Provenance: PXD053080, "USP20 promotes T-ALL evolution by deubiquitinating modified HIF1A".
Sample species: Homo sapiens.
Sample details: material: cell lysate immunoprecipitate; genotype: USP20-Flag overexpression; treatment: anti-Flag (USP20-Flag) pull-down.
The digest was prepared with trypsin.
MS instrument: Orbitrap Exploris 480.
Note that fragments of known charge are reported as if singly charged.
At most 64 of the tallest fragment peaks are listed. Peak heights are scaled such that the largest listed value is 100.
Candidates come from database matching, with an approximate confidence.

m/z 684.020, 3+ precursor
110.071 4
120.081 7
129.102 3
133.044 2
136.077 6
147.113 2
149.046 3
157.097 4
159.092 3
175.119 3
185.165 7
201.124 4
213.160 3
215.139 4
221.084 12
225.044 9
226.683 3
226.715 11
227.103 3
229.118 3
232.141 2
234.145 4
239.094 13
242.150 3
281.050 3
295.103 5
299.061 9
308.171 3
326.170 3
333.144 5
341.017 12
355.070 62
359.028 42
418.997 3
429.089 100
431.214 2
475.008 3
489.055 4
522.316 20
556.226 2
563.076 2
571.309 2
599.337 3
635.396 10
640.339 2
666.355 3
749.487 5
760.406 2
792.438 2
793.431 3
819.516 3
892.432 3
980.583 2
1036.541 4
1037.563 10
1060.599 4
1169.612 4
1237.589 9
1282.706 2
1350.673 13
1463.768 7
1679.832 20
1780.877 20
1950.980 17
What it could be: {"VGLTSEILNSFEHEFLSK": "confident"}
Modifications: none
Chemical formula: C93H144N22O30
Monoisotopic mass: 2049.0419 Da
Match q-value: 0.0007
Taxon: Homo sapiens
Neutral mass: 2049.038 Da
Order taken from the database: S5-E6, N9-E12, H13-L16
Peak annotations: 110.071 -> H immonium | 120.081 -> F immonium | 129.102 -> a2 | 147.113 -> y1 | 157.097 -> b2 | 234.145 -> y2 | 431.214 -> internal-LTSE | 760.406 -> y6 | 1237.589 -> y10 | 1350.673 -> y11 | 1463.768 -> y12 | 1679.832 -> y14 | 1780.877 -> y15 | 1950.980 -> y17